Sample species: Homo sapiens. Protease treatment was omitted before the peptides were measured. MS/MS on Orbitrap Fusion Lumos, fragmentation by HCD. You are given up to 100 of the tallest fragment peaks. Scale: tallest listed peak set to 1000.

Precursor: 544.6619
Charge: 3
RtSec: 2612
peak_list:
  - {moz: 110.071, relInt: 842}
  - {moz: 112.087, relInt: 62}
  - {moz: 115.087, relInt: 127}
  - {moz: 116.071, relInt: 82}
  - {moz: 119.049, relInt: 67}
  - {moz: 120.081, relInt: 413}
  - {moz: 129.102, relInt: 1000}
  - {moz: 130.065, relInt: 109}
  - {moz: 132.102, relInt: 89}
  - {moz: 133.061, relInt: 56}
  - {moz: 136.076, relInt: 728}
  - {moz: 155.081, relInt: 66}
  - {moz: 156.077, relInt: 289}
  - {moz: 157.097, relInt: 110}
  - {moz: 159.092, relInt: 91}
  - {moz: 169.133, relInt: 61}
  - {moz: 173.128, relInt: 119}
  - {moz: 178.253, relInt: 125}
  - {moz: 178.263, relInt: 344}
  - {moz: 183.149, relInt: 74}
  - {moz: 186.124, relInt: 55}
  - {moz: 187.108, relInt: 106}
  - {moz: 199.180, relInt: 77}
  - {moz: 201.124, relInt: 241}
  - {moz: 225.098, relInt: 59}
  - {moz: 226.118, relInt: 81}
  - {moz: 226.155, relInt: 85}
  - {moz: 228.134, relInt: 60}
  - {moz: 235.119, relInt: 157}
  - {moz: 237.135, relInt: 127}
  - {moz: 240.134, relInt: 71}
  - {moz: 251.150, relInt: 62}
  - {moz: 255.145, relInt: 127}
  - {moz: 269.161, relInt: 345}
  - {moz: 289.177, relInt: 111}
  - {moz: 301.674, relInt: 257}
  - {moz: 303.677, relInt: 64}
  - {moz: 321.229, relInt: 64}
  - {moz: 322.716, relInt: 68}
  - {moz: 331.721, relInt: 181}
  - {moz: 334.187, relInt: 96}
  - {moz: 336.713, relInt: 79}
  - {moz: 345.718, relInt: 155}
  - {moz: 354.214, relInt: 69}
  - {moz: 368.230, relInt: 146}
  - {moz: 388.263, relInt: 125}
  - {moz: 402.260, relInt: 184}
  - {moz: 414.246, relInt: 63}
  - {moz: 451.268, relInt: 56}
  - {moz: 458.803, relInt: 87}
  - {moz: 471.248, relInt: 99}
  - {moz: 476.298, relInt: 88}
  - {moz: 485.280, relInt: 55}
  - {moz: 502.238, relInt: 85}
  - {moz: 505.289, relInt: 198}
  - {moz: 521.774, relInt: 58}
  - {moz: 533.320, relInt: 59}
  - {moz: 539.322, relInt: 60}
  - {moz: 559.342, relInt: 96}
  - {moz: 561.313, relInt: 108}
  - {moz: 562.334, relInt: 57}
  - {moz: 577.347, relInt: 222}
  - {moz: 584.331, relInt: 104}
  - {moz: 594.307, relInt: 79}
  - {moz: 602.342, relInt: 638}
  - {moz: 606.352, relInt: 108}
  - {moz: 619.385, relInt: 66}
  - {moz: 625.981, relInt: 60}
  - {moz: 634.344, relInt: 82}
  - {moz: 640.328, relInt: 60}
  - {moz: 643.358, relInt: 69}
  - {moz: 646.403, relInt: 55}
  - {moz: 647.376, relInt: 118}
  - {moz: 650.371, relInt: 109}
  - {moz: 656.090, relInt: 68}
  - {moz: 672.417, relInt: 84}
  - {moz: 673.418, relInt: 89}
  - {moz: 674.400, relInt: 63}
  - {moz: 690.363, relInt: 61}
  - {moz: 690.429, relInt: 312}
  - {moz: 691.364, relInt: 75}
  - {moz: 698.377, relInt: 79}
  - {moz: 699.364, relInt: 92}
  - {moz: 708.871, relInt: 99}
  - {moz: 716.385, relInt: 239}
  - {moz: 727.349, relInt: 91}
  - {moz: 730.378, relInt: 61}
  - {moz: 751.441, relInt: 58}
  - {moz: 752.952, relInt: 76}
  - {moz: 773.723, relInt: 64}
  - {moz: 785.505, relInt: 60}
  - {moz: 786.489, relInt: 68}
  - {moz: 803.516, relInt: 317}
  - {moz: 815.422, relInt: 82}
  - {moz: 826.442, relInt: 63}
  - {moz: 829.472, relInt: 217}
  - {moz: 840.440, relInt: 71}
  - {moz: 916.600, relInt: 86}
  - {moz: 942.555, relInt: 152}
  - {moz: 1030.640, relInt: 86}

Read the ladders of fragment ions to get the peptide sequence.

For precursor m/z 544.6619 and charge 3+: neutral mass 1630.964 Da.

y series | from C-terminus | start H2O + H+ (19.018):
y1 132.102: +113.084 = L/I
y2 269.161: +137.059 = H
y3 368.230: +99.069 = V
y4 505.289: +137.059 = H
y5 602.342: +97.053 = P
y6 716.385: +114.043 = N
y7 829.472: +113.087 = L/I
y8 942.555: +113.083 = L/I
Step from the final y ion to the whole peptide (MH+): 689.42 = an unread stretch

b ions, from the N-terminus, starting at a proton (1.007):
b2 226.155: +225.148 = a mass that would fit K + P
b4 476.298: +250.143 = a mass that would fit H + L/I
b5 577.347: +101.049 = T
b6 690.429: +113.082 = L/I
b7 803.516: +113.087 = L/I
b8 916.600: +113.084 = L/I
b9 1030.640: +114.040 = N

Sequence with mass gaps: (225.148 Da)(250.143 Da)TLLLNPHVHL. Mass does not tell L from I, so L stands for either.

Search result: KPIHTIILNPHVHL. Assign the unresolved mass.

225.148 = KP (calculated 225.148)
250.143 = IH (calculated 250.143)
Whole peptide: calculated 1630.967 Da, measured 1630.964.

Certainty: 99%
Peak assignments: y1+ +L 132.102 | y2+ +H 269.161 | y3+ +V 368.230 | y4+ +H 505.289 | y5+ +P 602.342 | y5++ 301.674 | y6+ +N 716.385 | y7+ +L 829.472 | y8+ +I 942.555 | y11++ +HTI 647.376 | b2+ +KP 226.155 | b4+ +IH 476.298 | b5+ +T 577.347 | b5++ 289.177 | b6+ +I 690.429 | b6++ 345.718 | b7+ +I 803.516 | b7++ 402.260 | b8+ +L 916.600 | b8++ 458.803 | b9+ +N 1030.640 | y2-H2O+ 251.150 | y6-NH3+ 699.364 | b3-H2O+ 321.229 | b5-H2O+ 559.342 | b6-H2O+ 672.417 | b6-H2O++ 336.713 | b7-H2O+ 785.505 | b7-NH3+ 786.489 | int LN 228.134 | int PH 235.119 | int HV 237.135 | int PHV 334.187 | int PHVH 471.248 | int PIHTI 562.334 | imm H 110.071